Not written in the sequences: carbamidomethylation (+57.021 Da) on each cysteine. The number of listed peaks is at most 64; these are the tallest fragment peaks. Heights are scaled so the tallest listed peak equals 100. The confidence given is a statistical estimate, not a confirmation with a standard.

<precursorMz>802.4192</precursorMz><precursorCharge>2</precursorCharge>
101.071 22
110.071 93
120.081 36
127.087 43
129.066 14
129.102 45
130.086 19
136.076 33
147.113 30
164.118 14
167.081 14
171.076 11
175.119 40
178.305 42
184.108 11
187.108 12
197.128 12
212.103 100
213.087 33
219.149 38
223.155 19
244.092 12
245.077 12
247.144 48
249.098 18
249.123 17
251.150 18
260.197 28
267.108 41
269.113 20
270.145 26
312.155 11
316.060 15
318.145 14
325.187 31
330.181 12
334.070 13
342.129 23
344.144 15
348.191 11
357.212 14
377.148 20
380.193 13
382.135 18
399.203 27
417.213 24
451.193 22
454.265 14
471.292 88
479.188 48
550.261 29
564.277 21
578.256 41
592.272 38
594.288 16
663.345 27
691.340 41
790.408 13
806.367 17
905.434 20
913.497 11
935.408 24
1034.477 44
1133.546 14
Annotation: y1+ = 147.113, y2+ = 260.197, y4+ = 471.292, y8+ = 913.497, b2+ = 197.128, b3+ = 312.155, b5+ = 578.256, b6+ = 691.340, b7+ = 790.408, b8+ = 905.434, b9+ = 1034.477, b10+ = 1133.546, y1-H2O+ = 129.102, y1-NH3+ = 130.086, y3-NH3+ = 357.212, y4-NH3+ = 454.265, y7-NH3++ = 399.203, a5+ = 550.261, a6+ = 663.345, internal PNI = 325.187, internal PDE = 342.129, internal VDE = 344.144, internal EHI = 380.193, internal DEH = 382.135, internal PDEH = 479.188, internal PDEHI = 592.272, H immonium = 110.071
Peptide call: VPDEHIVDEVPNIK (prob. 0.99)
Modifications: none | Formula: C71H114N18O24 | Precursor mass error: -0.9 ppm | Share of listed intensity explained: 47% | Cleavages seen: 10 of 13 | Order taken from the database: V1-P2, E4-H5, P11-N12

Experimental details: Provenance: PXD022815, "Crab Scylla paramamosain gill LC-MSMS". Material from Scylla paramamosain was analysed. The proteins had been digested by trypsin. The peptide ions were fragmented by HCD; the mass spectrometer was Orbitrap Fusion Lumos.